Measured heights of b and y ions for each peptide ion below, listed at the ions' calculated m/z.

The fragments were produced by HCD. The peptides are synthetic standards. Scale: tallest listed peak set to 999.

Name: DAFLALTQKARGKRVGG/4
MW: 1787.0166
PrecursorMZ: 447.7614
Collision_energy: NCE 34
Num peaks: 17
133.061 16 y(2)
187.071 162 b(2)
334.140 46 b(3)
386.567 43 y(11) 3+
400.746 29 y(8) 2+
424.262 75 y(12) 3+
447.224 76 b(4)
447.941 191 y(13) 3+
464.794 66 y(9) 2+
485.635 152 y(14) 3+
528.823 136 y(10) 2+
534.658 41 y(15) 3+
573.347 28 y(6)
579.347 557 y(11) 2+
635.889 459 y(12) 2+
671.407 999 y(13) 2+
727.949 134 y(14) 2+

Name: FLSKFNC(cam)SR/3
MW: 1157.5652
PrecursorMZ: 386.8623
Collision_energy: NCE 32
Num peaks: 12
175.119 454 y(1)
261.160 16 b(2)
262.151 61 y(2)
406.198 184 y(6) 2+
422.182 130 y(3)
449.714 182 y(7) 2+
476.287 15 b(4)
506.256 47 y(8) 2+
536.225 393 y(4)
683.293 999 y(5)
811.388 65 y(6)
898.420 64 y(7)

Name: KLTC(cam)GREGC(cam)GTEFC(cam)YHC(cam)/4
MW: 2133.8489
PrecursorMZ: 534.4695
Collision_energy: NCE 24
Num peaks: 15
179.048 999 y(1)
316.107 110 y(2)
320.104 118 y(4) 2+
393.639 284 y(5) 2+
407.522 113 b(11) 3+
451.729 47 b(8) 2+
479.171 238 y(3)
531.745 107 b(9) 2+
560.255 219 b(10) 2+
610.779 343 b(11) 2+
639.201 449 y(4)
675.300 883 b(12) 2+
748.835 147 b(13) 2+
786.270 447 y(5)
915.312 124 y(6)

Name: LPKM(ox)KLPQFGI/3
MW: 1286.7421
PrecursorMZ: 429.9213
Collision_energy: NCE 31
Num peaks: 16
132.102 999 y(1)
189.123 511 y(2)
211.144 215 b(2)
307.688 138 b(5) 2+
336.192 110 y(3)
339.239 73 b(3)
364.230 61 b(6) 2+
412.757 50 b(7) 2+
476.786 352 b(8) 2+
486.274 79 b(4)
539.310 53 y(9) 2+
561.303 175 y(5)
578.831 137 b(10) 2+
587.836 81 y(10) 2+
614.369 197 b(5)
727.453 156 b(6)

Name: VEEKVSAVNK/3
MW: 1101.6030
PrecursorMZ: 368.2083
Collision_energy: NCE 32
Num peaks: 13
131.081 110 y(2) 2+
147.113 542 y(1)
229.118 176 b(2)
261.156 999 y(2)
360.224 300 y(3)
373.232 117 y(7) 2+
431.261 255 y(4)
486.256 149 b(4)
502.275 105 y(9) 2+
518.293 955 y(5)
617.362 578 y(6)
743.393 83 b(7)
745.457 224 y(7)

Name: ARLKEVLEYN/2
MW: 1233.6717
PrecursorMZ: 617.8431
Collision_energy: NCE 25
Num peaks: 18
133.061 197 y(1)
228.146 22 b(2)
296.124 584 y(2)
341.230 12 b(3)
405.763 39 b(7) 2+
425.167 88 y(3)
469.325 75 b(4)
470.285 265 b(8) 2+
538.251 55 y(4)
551.816 999 b(9) 2+
598.367 98 b(5)
637.319 43 y(5)
697.436 190 b(6)
766.362 14 y(6)
810.520 326 b(7)
939.562 627 b(8)
1007.541 19 y(8)
1102.625 118 b(9)

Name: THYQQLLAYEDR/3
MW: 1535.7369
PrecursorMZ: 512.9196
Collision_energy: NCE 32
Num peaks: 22
175.119 193 y(1)
239.114 122 b(2)
265.622 78 b(4) 2+
290.146 161 y(2)
291.630 34 y(4) 2+
327.148 8 y(5) 2+
329.651 137 b(5) 2+
383.690 8 y(6) 2+
386.193 56 b(6) 2+
402.177 107 b(3)
419.188 175 y(3)
442.735 7 b(7) 2+
530.236 184 b(4)
582.252 431 y(4)
653.289 999 y(5)
658.294 573 b(5)
766.373 425 y(6)
771.378 308 b(6)
879.457 44 y(7)
884.462 32 b(7)
955.500 17 b(8)
1118.563 4 b(9)

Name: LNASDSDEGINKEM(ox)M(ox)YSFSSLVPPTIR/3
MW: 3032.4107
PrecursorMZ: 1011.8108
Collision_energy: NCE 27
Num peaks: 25
175.119 49 y(1)
228.134 213 b(2)
288.203 10 y(2)
292.182 77 y(5) 2+
299.171 106 b(3)
386.203 27 b(4)
486.303 42 y(4)
501.230 31 b(5)
583.356 999 y(5)
588.262 16 b(6)
682.425 233 y(6)
703.289 28 b(7)
795.509 82 y(7)
832.332 16 b(8)
882.541 111 y(8)
889.353 21 b(9)
969.573 175 y(9)
1002.437 26 b(10)
1016.498 38 y(17) 2+
1101.550 25 y(19) 2+
1116.641 88 y(10)
1203.673 64 y(11)
1366.737 23 y(12)
1373.615 16 b(25) 2+
1373.618 16 b(13)

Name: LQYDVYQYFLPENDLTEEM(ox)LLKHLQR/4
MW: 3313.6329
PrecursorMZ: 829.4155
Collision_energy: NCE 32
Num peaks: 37
175.119 60 y(1)
242.150 115 b(2)
277.164 7 y(4) 2+
303.178 46 y(2)
405.213 33 b(3)
416.262 86 y(3)
520.240 44 b(4)
527.813 13 y(8) 2+
553.320 215 y(4)
619.309 139 b(5)
628.988 7 y(15) 3+
656.856 13 y(10) 2+
661.339 285 y(16) 3+
681.415 108 y(5)
699.033 31 y(17) 3+
707.380 45 y(11) 2+
763.922 67 y(12) 2+
782.372 92 b(6)
794.500 49 y(6)
821.435 35 y(13) 2+
878.457 118 y(14) 2+
907.584 28 y(7)
910.430 209 b(7)
942.978 99 y(15) 2+
991.504 999 y(16) 2+
1048.046 136 y(17) 2+
1054.619 24 y(8)
1073.494 180 b(8)
1121.580 51 y(18) 2+
1183.662 23 y(9)
1203.112 31 y(19) 2+
1220.562 60 b(9)
1312.704 21 y(10)
1333.646 11 b(10)
1413.752 29 y(11)
1526.836 8 y(12)
1641.863 8 y(13)

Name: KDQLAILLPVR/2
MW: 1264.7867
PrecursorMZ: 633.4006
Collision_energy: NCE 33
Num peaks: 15
175.119 190 y(1)
244.129 208 b(2)
371.240 360 y(3)
372.188 104 b(3)
484.324 290 y(4)
485.272 114 b(4)
556.309 140 b(5)
597.408 573 y(5)
669.393 145 b(6)
710.492 593 y(6)
781.529 999 y(7)
894.614 385 y(8)
1022.672 346 y(9)
1091.682 14 b(10)
1137.699 550 y(10)

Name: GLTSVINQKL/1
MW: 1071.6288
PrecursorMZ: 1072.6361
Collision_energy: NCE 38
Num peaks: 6
171.113 999 b(2)
260.197 804 y(2)
272.160 720 b(3)
359.193 423 b(4)
458.261 351 b(5)
502.298 344 y(4)

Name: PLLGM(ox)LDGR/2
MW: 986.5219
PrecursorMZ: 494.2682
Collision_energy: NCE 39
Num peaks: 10
175.119 745 y(1)
211.144 960 b(2)
232.140 999 y(2)
324.228 76 b(3)
347.167 307 y(3)
389.200 64 y(7) 2+
460.251 168 y(4)
664.308 329 y(6)
777.392 287 y(7)
890.476 116 y(8)

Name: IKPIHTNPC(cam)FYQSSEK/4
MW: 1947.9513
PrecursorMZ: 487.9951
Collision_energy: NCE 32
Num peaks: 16
147.113 774 y(1)
197.132 87 b(5) 3+
242.186 341 b(2)
276.155 173 y(2)
363.187 215 y(3)
402.740 208 b(7) 2+
450.219 999 y(4)
531.282 543 b(9) 2+
573.250 107 y(9) 2+
578.278 549 y(5)
604.816 337 b(10) 2+
741.341 332 y(6)
804.473 61 b(7)
888.410 94 y(7)
1061.556 61 b(9)
1208.625 51 b(10)